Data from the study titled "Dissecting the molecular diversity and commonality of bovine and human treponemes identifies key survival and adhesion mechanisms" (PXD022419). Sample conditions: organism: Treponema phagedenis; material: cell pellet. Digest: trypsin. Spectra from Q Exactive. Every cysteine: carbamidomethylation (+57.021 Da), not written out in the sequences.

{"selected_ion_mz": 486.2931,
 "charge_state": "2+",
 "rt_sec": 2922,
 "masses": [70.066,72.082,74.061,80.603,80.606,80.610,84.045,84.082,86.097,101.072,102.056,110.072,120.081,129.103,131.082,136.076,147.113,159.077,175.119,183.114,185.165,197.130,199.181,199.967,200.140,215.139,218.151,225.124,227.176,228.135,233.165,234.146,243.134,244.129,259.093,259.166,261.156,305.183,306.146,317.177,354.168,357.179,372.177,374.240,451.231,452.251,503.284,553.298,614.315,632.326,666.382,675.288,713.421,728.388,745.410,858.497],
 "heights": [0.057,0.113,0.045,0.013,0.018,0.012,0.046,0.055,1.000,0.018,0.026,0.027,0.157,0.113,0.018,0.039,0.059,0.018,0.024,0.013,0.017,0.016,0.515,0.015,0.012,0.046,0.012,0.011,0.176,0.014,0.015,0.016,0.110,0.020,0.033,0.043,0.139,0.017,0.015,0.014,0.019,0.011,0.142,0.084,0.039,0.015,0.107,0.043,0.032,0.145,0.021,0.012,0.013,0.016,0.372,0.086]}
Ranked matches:
  LLLEELNK (0.99)
Modifications: none | Molecular formula: C44H78N10O14 | Monoisotopic mass: 970.5699 Da | Explained intensity: 79% | Bond coverage: 7 of 7 | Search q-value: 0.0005 | Source protein: Flagellar basal body-associated protein FliL (fliL, A0A0B7GYU7) | Measured neutral mass: 970.572 Da | Stretches of unproven order: none
Identified fragments:
  86.10 L/I immonium
  199.18 a2
  745.41 y6
  227.18 b2
  632.33 y5
  372.18 int LEE
  261.16 y2
  129.10 y1-H2O
  243.13 int LE
  503.28 y4
  858.50 y7
  374.24 y3
  147.11 y1
  84.08 K-NH3 immonium
  84.05 E-H2O immonium
  215.14 int LE-CO
  259.09 int EE
  614.32 y5-H2O
  102.06 E immonium
  244.13 y2-NH3
  354.17 int LEE-H2O
  728.39 y6-NH3
  228.14 int LN
  200.14 int LN-CO
  357.18 int ELN
  225.12 int LE-H2O
Further peaks fit a co-eluting peptide: TGFITFASK [z=2] - b2 159.08, y2 234.15, y3 305.18, b3 306.15, y4 452.25, y5 553.30, y6 666.38